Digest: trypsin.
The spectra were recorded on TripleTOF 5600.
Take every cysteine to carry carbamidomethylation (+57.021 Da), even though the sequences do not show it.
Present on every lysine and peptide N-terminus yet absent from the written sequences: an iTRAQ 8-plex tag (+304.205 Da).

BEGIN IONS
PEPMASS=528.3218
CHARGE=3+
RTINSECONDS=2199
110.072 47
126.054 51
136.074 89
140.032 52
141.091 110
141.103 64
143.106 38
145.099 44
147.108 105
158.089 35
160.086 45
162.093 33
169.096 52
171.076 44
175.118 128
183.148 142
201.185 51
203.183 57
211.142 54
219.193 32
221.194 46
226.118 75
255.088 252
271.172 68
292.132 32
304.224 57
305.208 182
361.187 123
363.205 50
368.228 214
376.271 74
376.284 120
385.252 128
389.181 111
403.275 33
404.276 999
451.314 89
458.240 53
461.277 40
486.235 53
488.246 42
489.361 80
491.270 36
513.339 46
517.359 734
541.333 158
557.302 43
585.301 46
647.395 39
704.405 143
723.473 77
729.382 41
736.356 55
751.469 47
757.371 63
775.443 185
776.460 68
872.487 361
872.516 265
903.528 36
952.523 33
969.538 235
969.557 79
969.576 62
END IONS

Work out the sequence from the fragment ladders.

The precursor is at m/z 528.3218, its charge is 3+, and its neutral mass is 1581.944 Da.

Series: y; read from: C-terminus; start: water plus a proton (19.018):
y1 175.118: +156.100 = R
y3 385.252: +210.134 = a gap consistent with L/I + P
y5 647.395: +262.143 = a gap consistent with V + Y
y6 704.405: +57.010 = G
y7 775.443: +71.038 = A
y8 872.487: +97.044 = P
y9 969.557: +97.070 = P
Delta mass, final y ion to intact peptide (MH+): 613.39 = an unassigned stretch

We read the b series from the N-terminus, starting from a proton (1.007):
b1 404.276: +403.269 = V with the terminal +304.21
b2 517.359: +113.083 = L/I

Joining the ladders at b 517.359 and y 969.557: 97.04 = P

These steps get as far as VLPPPAG[262.143 Da][210.134 Da]R, leaving the gaps open. Mass does not tell L from I, so L stands for either.

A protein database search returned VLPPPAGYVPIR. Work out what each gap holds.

YV accounts for the 262.143 gap (calc. 262.132).
PI accounts for the 210.134 gap (calc. 210.137).
The peptide's calculated mass is 1581.955 Da.

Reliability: secure, 99%
Fragment ions:
  404.276 b1
  517.359 b2
  872.487 y8
  368.228 y3-NH3
  775.443 y7
  704.405 y6
  183.148 int LP-CO
  385.252 y3
  175.118 y1
  376.284 a1
  389.181 int PAGY
  136.074 immonium Y
  489.361 a2
  969.557 y9
  226.118 int PAG
  271.172 y2-NH3
  141.103 int PA-CO
  211.142 int LP
  486.235 int PPAGY
  169.096 int PA
  585.301 int PPAGYV
  488.246 int PAGYV
  647.395 y5
  158.089 y1-NH3
  952.523 y9-NH3